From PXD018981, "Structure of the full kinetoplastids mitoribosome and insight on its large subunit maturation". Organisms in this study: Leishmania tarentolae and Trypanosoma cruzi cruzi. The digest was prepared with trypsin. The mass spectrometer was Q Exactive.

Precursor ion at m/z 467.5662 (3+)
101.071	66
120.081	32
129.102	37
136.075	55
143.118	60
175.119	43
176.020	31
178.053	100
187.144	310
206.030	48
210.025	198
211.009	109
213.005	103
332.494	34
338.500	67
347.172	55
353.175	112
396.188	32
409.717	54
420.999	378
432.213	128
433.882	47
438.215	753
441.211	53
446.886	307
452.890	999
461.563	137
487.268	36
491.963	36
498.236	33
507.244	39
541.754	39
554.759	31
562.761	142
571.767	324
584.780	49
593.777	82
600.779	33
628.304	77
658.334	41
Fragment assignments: none
Best hit: not identified
Observed mass: 1399.677 Da